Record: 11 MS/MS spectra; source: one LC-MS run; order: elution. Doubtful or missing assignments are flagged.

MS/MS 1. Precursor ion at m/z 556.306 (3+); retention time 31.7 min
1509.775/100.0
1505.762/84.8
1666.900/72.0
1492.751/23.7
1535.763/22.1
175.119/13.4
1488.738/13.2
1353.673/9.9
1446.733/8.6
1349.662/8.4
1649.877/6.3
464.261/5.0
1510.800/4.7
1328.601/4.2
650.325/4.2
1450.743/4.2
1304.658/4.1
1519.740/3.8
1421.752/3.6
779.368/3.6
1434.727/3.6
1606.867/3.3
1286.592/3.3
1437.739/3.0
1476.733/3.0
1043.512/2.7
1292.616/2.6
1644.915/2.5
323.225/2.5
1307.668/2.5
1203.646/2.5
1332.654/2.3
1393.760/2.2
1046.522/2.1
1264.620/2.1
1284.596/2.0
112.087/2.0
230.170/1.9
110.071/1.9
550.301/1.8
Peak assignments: 175.119: y(1), 464.261: y(4), 650.325: y(6), 1203.646: b(5), 1421.752: b(7), 1393.760: a(7), 550.301: precursor-H2O 3+, 1666.900: precursor, 112.087: imm R-NH3
Suggested sequence: (+304.21)-K(+304.21)EEGEAFAR and a sodium ion in place of a proton (+21.982 Da), position not fixed by the fragments
Assignment confidence: 0.40
Alternative assignments: none in contention

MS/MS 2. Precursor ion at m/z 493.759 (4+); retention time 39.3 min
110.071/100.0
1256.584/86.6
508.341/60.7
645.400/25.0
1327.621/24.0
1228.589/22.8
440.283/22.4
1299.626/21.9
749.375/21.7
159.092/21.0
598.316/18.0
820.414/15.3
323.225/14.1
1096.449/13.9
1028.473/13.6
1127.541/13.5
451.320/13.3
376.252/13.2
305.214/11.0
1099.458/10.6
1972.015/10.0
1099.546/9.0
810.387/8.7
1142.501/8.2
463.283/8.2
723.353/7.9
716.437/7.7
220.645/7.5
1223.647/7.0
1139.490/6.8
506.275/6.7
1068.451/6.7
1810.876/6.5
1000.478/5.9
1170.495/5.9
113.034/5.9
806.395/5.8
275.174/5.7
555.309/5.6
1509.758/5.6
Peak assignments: -
Suggested sequence: not identified

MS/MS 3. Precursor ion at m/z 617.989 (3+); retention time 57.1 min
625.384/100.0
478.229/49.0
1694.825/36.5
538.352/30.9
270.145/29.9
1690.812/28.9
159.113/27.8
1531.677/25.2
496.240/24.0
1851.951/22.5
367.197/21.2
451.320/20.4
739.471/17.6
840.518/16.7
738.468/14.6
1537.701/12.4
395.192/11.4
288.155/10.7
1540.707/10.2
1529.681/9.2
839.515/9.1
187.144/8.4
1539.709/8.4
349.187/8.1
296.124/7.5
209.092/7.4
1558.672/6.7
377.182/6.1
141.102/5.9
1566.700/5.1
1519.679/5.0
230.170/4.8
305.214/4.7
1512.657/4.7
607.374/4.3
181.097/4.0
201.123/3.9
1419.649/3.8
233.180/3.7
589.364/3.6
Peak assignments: 451.320: y(1), 1851.951: precursor, 305.214: cleaved tag
Suggested sequence: (+304.21)-SC(+57.02)GQVVEEWK(+304.21) with a sodium ion in place of a proton (+21.982 Da) (unlocalised)
Assignment confidence: 0.30
Alternative assignments: none in contention

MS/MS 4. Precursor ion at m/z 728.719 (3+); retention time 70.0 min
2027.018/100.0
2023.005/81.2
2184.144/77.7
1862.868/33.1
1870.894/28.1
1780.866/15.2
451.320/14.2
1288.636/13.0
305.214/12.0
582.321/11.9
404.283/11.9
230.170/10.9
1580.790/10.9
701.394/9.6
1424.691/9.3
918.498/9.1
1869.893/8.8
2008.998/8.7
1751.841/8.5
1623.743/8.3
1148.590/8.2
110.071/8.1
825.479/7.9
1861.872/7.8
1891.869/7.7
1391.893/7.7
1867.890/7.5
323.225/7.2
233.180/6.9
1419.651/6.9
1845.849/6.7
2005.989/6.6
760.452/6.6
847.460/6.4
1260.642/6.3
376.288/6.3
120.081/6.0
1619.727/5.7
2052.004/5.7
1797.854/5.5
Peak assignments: 451.320: y(1), 825.479: y(5), 1148.590: y(8), 1424.691: y(10), 1580.790: y(12), 1780.866: y(14), 404.283: b(1), 760.452: b(5), 1288.636: b(9), 376.288: a(1), 1260.642: a(9), 2184.144: precursor, 120.081: imm F, 305.214: cleaved tag
Suggested sequence: (+304.21)-VAEGVFETEAPGGYK(+304.21) plus a sodium ion in place of a proton (+21.982 Da), site not determined
Assignment confidence: 0.90
Alternative assignments: none in contention

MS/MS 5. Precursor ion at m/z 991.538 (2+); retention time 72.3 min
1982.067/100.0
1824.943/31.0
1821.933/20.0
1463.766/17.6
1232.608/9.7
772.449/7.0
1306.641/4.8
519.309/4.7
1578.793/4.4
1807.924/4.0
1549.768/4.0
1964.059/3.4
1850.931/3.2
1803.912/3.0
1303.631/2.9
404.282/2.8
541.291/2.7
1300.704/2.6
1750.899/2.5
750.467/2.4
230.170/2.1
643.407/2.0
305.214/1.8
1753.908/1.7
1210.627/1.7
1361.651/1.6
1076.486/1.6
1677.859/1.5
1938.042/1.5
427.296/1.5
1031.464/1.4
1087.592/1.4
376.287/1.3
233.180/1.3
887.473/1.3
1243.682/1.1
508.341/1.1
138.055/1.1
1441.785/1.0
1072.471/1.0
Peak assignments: 508.341: y(2), 750.467: y(4), 887.473: y(5), 1087.592: y(7), 1243.682: y(9), 1300.704: y(10), 1463.766: y(11), 1578.793: y(12), 404.282: b(1), 519.309: b(2), 1232.608: b(9), 1361.651: b(10), 376.287: a(1), 1982.067: precursor, 305.214: cleaved tag
Suggested sequence: (+304.21)-VDYGGVTVDELGK(+304.21) with a sodium ion in place of a proton (+21.982 Da); the site is not settled
Assignment confidence: 0.90
Alternative assignments: none in contention

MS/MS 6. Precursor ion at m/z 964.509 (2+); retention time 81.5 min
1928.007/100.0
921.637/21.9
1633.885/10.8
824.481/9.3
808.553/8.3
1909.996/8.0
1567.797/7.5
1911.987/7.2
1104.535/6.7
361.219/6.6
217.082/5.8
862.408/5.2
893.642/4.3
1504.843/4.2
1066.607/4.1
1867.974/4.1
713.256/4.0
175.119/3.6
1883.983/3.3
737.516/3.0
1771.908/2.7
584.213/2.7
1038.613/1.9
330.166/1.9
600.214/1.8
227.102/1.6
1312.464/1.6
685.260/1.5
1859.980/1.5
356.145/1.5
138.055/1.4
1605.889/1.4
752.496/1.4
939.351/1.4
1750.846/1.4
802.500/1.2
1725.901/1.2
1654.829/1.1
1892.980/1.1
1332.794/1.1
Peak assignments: 175.119: y(1), 361.219: y(3), 862.408: y(8), 1104.535: y(10), 824.481: b(5), 1066.607: b(7), 1567.797: b(12), 1654.829: b(13), 1038.613: a(7), 1928.007: precursor
Suggested sequence: (+304.21)-AVLVDLEPGTMDSVR and a sodium ion in place of a proton (+21.982 Da), position not fixed by the fragments
Assignment confidence: 0.40
Alternative assignments: none in contention

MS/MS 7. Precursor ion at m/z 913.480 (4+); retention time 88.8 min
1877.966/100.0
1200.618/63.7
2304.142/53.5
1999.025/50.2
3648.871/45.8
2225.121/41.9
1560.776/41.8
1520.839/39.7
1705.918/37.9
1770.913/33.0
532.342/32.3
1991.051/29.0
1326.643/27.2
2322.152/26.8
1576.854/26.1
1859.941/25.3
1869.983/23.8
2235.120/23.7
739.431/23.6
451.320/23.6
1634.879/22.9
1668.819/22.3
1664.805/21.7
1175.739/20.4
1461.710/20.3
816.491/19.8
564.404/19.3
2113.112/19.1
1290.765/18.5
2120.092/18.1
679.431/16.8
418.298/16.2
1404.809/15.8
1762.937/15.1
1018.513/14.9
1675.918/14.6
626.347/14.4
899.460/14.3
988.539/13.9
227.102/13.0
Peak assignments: -
Suggested sequence: no peptide assigned

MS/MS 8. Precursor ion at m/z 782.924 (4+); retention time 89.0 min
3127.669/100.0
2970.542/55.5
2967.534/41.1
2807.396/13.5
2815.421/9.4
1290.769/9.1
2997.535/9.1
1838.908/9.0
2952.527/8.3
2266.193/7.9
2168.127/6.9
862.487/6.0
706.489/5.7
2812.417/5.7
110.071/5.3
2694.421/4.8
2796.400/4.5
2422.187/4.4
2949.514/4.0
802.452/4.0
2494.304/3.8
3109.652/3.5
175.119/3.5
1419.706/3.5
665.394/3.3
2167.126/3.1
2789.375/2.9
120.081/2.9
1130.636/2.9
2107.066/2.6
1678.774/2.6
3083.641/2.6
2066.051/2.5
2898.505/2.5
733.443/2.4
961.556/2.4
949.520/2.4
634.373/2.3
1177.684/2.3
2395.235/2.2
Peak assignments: 175.119: y(1), 706.489: y(3), 1177.684: y(8), 1290.769: y(9), 2168.127: y(16), 634.373: b(3), 733.443: b(4), 862.487: b(5), 961.556: b(6), 1838.908: b(13), 2066.051: b(16)
Suggested sequence: (+304.21)-ETVVEVPQVTWEDIGGLEDVK(+304.21)R, carrying a sodium ion in place of a proton (+21.982 Da) at an undetermined site
Assignment confidence: 0.40
Alternative assignments: none in contention

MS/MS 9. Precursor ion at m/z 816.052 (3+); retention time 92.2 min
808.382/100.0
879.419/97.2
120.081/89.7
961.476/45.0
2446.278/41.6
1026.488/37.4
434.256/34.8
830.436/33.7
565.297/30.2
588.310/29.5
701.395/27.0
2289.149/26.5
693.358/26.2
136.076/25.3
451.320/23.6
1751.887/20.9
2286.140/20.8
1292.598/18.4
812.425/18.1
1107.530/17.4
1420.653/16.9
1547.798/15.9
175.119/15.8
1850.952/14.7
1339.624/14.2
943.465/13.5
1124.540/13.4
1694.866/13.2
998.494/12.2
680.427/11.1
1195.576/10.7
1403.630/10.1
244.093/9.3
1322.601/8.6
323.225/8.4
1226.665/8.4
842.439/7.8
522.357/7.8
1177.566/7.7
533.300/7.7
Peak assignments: 175.119: y(1), 588.310: y(6), 701.395: y(7), 830.436: y(8), 961.476: y(9), 1124.540: y(10), 1195.576: y(11), 1292.598: y(12), 1420.653: y(13), 434.256: b(1), 565.297: b(2), 693.358: b(3), 808.382: b(4), 879.419: b(5), 1026.488: b(6), 1322.601: b(9), 812.425: y(8)-H2O, 943.465: y(9)-H2O, 1177.566: y(11)-H2O, 1403.630: y(13)-NH3, 998.494: a(6), 244.093: int QD, 120.081: imm F, 136.076: imm Y
Suggested sequence: (+304.21)-EMQDAFQN(-17.03)AYMELGGLGER
Assignment confidence: 0.65
Alternative assignments: (+304.21)-EMQDAFQ(-17.03)NAYMELGGLGER (0.05)
Too few site-determining ions to place the modification firmly.

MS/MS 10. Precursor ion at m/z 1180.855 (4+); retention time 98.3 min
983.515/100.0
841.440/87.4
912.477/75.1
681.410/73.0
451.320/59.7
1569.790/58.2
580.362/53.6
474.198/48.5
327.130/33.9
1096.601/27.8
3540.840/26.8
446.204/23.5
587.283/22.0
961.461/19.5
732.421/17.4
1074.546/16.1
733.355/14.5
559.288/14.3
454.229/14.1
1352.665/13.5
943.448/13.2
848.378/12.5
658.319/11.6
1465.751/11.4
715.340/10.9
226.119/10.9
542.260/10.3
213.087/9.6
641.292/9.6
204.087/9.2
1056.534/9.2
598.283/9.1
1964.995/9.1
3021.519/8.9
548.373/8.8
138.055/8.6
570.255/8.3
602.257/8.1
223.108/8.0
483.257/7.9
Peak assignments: 451.320: y(1), 580.362: y(2), 681.410: y(3), 841.440: y(4), 912.477: y(5), 983.515: y(6), 1096.601: y(7), 1569.790: y(11), 733.355: b(7), 848.378: b(8), 961.461: b(9), 1074.546: b(10), 483.257: y(6)-H2O 2+, 474.198: b(5)-H2O, 602.257: b(6)-H2O, 715.340: b(7)-H2O, 943.448: b(9)-H2O, 1056.534: b(10)-H2O, 3021.519: b(25)-NH3, 223.108: a(2), 213.087: int PD, 226.119: int PQ, 327.130: int PDN, 454.229: int PQID, 587.283: int PDNFI, 658.319: int PDNFIA
Suggested sequence: SYSGPQIDILIDQGK(+304.21)DDEFLSNGQLLPDNFIAAC(+57.02)TEK(+304.21)
Assignment confidence: 0.90
Alternative assignments: none in contention
Modified residues: a TMTpro tag on K15, carbamidomethylation on C34 and a TMTpro tag on K37
Elemental formula: C196[13C]14H329N47[15N]4O69S
Order not shown by the fragments: S1-I7, I11-L26, P27-F30

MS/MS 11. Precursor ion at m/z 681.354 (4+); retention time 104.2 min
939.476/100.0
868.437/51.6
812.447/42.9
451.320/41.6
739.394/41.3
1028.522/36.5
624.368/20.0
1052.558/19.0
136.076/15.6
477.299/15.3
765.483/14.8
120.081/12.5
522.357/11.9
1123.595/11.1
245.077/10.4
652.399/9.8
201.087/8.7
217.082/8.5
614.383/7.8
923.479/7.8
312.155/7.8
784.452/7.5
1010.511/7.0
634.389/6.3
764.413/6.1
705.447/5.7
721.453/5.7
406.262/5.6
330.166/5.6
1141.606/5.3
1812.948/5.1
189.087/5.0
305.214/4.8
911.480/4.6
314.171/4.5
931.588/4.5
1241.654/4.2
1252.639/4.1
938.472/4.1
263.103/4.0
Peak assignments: 451.320: y(1), 614.383: y(2), 812.447: y(4), 1028.522: y(6), 1141.606: y(7), 406.262: b(1), 477.299: b(2), 624.368: b(3), 739.394: b(4), 868.437: b(5), 939.476: b(6), 1052.558: b(7), 1123.595: b(8), 1252.639: b(9), 923.479: y(5)-H2O, 1010.511: y(6)-H2O, 911.480: a(6), 189.087: int DT-CO, 201.087: int EA, 217.082: int DT, 245.077: int DE, 263.103: int FD, 312.155: int LDT-H2O, 314.171: int EAI, 330.166: int LDT, 120.081: imm F, 136.076: imm Y, 305.214: cleaved tag
Suggested sequence: (+304.21)-TAFDEAIAELDTLSEES(-18.01)YK(+304.21)
Assignment confidence: 0.50
Alternative assignments: (+304.21)-TAFDEAIAELDTLSEE(-18.01)SYK(+304.21) (0.35)
Too few site-determining ions to place the modification firmly.

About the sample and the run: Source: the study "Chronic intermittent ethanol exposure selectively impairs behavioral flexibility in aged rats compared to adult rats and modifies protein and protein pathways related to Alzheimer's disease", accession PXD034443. Species: Rattus norvegicus. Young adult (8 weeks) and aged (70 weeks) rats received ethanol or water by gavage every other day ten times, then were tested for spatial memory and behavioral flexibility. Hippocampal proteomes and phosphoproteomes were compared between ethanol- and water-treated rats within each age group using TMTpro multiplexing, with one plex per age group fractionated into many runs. The sample: material: hippocampus; time: aged (70 weeks old at start); tmt mix: ethanol gavage and water gavage rats; fraction: 21. Proteins were subjected to digestion with trypsin. The spectra were recorded on Q Exactive HF.